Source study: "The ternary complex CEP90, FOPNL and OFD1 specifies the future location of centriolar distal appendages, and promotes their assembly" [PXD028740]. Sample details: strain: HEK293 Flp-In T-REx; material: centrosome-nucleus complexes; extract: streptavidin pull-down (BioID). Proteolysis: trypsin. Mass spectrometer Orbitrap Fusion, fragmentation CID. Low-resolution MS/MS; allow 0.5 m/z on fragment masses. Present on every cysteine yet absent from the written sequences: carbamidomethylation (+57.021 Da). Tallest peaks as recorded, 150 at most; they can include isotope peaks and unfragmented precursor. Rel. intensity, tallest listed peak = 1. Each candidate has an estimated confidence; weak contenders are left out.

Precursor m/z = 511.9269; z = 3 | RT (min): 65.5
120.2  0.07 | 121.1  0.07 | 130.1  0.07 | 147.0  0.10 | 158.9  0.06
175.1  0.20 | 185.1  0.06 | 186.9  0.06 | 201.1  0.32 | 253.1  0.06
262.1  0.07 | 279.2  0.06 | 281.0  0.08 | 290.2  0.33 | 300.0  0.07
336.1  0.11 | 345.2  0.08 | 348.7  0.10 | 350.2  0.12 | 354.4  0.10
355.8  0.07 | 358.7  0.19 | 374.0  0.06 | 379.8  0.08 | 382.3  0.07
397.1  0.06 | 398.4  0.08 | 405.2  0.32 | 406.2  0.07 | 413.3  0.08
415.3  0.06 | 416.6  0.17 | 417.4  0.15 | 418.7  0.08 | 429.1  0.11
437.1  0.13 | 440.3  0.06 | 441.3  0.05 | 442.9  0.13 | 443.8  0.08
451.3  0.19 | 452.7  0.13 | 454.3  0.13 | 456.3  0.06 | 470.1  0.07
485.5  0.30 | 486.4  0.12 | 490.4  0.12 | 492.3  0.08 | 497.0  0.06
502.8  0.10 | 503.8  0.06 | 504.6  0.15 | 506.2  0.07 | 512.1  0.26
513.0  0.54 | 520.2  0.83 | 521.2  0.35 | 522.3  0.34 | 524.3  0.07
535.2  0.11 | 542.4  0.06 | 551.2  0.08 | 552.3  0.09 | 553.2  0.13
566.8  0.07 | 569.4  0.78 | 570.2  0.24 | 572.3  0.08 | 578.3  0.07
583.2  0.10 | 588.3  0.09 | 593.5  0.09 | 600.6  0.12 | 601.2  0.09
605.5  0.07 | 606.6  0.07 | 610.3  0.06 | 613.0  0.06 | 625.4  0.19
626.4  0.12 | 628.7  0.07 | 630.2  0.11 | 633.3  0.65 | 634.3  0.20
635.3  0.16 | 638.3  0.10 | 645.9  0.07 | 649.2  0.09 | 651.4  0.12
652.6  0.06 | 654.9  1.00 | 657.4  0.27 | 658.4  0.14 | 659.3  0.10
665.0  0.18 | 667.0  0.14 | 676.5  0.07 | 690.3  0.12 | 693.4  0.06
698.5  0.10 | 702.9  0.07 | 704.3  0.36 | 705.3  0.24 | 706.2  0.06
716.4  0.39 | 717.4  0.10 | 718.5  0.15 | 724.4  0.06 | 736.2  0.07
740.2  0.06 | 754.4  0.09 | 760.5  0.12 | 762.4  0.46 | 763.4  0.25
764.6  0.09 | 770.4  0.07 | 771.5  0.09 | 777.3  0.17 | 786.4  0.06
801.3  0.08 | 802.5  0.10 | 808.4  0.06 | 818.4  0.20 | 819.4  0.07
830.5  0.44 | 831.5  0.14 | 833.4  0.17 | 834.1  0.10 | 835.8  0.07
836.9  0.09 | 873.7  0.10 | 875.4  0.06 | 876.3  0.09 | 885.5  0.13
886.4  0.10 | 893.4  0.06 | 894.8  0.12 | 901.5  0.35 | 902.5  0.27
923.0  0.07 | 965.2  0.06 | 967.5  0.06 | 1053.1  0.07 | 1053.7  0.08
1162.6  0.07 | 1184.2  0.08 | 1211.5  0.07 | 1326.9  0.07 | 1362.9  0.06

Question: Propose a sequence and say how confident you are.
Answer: IRAEVFNALDDDR
Est. probability: 99%

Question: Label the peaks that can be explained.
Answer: [(520.2, "y4"), (569.4, "b5"), (633.3, "y5"), (830.5, "b7"), (716.4, "b6"), (704.3, "y6"), (521.2, "y4 13C"), (901.5, "b8"), (290.2, "y2"), (405.2, "y3"), (570.2, "b5 13C"), (818.4, "y7"), (175.1, "y1"), (634.3, "y5 13C"), (358.7, "b6++"), (451.3, "b8++"), (831.5, "b7 13C"), (717.4, "b6 13C"), (552.3, "b5-NH3"), (120.2, "Imm-F"), (406.2, "y3 13C"), (819.4, "y7 13C")]

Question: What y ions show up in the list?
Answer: y1, y2, y3, y4, y5, y6 and y7.

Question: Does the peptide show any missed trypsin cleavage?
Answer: Yes, 1; the enzyme did not cut after R2.

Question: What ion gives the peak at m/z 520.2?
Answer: The ion observed at m/z 520.2 is y4. It represents the last 4 residues (DDDR), charge 1+.